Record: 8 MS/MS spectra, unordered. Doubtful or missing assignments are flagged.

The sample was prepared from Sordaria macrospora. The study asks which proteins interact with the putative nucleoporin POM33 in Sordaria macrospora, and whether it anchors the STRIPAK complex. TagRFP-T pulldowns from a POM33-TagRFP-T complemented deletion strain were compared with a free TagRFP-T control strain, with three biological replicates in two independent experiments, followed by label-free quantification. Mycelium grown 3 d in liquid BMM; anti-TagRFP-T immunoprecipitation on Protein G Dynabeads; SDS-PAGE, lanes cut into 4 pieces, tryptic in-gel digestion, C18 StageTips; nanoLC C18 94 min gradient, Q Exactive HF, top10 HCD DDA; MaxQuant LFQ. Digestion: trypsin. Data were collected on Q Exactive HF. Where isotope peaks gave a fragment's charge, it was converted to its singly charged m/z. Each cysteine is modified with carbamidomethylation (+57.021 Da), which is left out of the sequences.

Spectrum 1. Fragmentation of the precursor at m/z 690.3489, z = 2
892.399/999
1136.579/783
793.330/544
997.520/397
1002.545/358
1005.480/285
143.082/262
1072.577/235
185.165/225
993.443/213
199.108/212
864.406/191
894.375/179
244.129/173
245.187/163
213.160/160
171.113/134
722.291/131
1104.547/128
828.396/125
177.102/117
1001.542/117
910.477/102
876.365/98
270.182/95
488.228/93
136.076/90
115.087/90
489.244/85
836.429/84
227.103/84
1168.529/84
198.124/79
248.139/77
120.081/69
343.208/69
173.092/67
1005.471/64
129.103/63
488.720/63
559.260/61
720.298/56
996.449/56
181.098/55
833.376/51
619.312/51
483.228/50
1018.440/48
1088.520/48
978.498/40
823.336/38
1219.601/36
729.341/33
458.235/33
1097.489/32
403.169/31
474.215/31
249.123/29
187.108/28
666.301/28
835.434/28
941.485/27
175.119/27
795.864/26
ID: no peptide assigned
Observed mass: 1378.683 Da

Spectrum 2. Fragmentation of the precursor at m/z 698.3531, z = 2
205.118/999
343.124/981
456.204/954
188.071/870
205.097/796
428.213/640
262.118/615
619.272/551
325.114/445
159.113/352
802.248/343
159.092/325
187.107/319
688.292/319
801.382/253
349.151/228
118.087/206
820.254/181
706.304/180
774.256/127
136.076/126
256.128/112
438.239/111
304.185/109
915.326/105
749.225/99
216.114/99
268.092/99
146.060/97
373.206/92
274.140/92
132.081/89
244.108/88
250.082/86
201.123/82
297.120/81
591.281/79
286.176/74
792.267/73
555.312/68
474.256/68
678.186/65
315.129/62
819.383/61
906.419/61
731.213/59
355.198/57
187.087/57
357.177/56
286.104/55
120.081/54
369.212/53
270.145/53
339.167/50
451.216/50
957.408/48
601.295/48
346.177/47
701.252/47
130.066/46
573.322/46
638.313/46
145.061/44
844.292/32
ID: none found
Observed mass: 1394.692 Da

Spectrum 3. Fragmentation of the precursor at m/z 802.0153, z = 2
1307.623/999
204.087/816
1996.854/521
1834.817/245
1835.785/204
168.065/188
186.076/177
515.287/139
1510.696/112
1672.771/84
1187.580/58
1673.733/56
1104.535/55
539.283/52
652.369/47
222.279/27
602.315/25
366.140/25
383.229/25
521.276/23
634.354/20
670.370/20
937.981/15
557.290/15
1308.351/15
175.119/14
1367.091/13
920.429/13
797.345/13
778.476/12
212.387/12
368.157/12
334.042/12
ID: unidentified
Observed mass: 1602.016 Da

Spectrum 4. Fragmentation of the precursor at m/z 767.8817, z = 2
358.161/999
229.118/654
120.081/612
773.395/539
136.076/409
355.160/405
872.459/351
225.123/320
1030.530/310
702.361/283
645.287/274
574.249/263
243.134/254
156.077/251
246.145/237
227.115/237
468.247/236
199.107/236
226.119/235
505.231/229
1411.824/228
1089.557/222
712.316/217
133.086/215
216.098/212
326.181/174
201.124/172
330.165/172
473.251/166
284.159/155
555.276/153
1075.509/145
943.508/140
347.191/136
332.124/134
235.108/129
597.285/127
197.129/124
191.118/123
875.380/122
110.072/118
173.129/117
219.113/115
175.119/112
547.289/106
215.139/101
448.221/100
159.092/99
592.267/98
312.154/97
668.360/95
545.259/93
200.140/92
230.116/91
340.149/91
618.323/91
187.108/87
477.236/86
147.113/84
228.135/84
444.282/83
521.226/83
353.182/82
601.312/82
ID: LSPQEIEDYLTNL (prob. 0.85)
Chemical formula: C68H107N15O25
Precursor mass error: -4.8 ppm
Organism: Sordaria macrospora
Observed mass: 1533.749 Da
Stretches of unproven order: L1-S2, P3-E5, E7-L10, N12-L13
Peaks accounted for:
358.161/999 n/a
229.118/654 y2-NH3
120.081/612 n/a
773.395/539 n/a
136.076/409 imm Y
355.160/405 n/a
872.459/351 n/a
225.123/320 n/a
1030.530/310 n/a
702.361/283 n/a
645.287/274 n/a
574.249/263 n/a
243.134/254 n/a
156.077/251 n/a
246.145/237 y2
227.115/237 n/a
468.247/236 n/a
199.107/236 n/a
226.119/235 n/a
505.231/229 n/a
1411.824/228 n/a
1089.557/222 n/a
712.316/217 n/a
133.086/215 n/a
216.098/212 n/a
326.181/174 n/a
201.124/172 b2
330.165/172 y3-NH3
473.251/166 n/a
284.159/155 n/a
555.276/153 b5
1075.509/145 n/a
943.508/140 n/a
347.191/136 y3
332.124/134 n/a
235.108/129 n/a
597.285/127 n/a
197.129/124 n/a
191.118/123 n/a
875.380/122 n/a
110.072/118 n/a
173.129/117 a2
219.113/115 n/a
175.119/112 n/a
547.289/106 n/a
215.139/101 n/a
448.221/100 n/a
159.092/99 n/a
592.267/98 n/a
312.154/97 n/a
668.360/95 b6
545.259/93 n/a
200.140/92 n/a
230.116/91 n/a
340.149/91 n/a
618.323/91 n/a
187.108/87 n/a
477.236/86 n/a
147.113/84 n/a
228.135/84 y2-H2O
444.282/83 n/a
521.226/83 n/a
353.182/82 n/a
601.312/82 n/a

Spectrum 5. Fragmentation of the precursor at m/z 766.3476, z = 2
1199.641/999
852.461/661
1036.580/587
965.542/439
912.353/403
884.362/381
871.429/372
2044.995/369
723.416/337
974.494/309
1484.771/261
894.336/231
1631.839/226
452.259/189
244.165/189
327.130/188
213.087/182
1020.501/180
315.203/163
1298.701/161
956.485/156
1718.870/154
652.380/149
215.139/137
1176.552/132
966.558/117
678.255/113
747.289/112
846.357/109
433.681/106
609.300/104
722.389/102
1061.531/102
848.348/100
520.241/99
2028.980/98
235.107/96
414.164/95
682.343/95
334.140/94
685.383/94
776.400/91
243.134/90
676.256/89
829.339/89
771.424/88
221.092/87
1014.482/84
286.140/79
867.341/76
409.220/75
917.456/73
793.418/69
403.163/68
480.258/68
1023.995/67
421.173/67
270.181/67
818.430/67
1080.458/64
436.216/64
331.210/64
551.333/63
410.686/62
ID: unidentified
Observed mass: 1530.681 Da

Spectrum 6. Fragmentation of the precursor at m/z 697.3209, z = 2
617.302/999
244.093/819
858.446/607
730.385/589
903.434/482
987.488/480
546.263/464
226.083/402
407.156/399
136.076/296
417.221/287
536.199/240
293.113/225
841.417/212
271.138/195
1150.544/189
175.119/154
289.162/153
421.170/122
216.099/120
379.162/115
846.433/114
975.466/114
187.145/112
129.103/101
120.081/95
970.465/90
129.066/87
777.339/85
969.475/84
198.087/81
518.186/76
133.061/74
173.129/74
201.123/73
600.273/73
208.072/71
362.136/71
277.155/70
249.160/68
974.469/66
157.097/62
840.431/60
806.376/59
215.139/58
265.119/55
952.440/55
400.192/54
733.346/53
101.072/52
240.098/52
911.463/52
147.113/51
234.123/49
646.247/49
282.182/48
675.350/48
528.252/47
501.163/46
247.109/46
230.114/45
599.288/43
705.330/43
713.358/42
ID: no confident match
Observed mass: 1392.627 Da

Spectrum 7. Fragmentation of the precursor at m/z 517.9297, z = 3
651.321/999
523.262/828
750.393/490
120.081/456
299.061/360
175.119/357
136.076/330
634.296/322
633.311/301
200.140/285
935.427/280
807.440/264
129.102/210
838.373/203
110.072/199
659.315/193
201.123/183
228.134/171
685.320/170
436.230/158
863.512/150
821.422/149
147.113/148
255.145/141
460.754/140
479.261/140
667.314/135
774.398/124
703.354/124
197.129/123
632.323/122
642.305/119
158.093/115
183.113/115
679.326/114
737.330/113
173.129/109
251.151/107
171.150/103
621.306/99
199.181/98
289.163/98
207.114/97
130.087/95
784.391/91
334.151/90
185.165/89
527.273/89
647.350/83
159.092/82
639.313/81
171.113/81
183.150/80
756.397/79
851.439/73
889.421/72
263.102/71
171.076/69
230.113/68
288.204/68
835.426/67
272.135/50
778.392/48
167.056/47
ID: unassigned
Observed mass: 1550.767 Da

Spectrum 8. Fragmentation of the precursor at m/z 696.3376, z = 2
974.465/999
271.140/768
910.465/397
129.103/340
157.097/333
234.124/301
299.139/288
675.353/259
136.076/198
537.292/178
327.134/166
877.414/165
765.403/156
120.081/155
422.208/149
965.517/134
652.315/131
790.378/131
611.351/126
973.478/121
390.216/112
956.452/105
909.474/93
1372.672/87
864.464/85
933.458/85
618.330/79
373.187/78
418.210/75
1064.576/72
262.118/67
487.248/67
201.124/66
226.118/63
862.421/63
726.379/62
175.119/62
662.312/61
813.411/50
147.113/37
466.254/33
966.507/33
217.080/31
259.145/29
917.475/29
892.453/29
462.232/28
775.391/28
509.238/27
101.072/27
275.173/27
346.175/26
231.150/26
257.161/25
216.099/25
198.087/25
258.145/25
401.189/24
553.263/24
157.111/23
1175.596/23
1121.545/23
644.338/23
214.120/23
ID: none found
Observed mass: 1390.661 Da